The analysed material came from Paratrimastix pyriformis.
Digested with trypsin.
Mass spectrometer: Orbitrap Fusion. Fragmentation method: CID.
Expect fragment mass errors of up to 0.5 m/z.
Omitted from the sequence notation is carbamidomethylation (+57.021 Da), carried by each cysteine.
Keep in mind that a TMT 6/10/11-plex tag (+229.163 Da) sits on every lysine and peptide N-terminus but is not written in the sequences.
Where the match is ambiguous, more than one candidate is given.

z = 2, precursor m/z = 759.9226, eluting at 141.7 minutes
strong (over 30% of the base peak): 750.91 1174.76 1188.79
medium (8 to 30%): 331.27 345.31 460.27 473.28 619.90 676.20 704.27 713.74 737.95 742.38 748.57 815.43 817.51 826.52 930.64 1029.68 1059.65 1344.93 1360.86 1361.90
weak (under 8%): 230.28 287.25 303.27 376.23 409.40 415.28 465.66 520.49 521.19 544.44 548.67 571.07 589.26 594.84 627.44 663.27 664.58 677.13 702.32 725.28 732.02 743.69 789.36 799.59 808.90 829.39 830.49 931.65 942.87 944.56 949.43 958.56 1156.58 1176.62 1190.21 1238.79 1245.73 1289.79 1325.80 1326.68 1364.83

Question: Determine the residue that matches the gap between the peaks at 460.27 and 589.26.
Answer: Taking the difference yields 128.99, in agreement with glutamate (E), residue mass 129.04.

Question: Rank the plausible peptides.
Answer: TPFELIEDAVR
Certainty: secure
Alternative assignments: none

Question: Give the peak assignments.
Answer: 345.31 is y3, 460.27 is y4, 589.26 is y5, 815.43 is y7, 944.56 is y8, 1188.79 is y10, 594.84 is y10^2+, 331.27 is b1, 704.27 is b4, 817.51 is b5, 930.64 is b6, 1059.65 is b7, 1174.76 is b8, 1245.73 is b9, 1344.93 is b10, 799.59 is b5-H2O, 1156.58 is b8-H2O, 303.27 is a1, 750.91 is precursor-H2O^2+, 931.65 is b6 isotope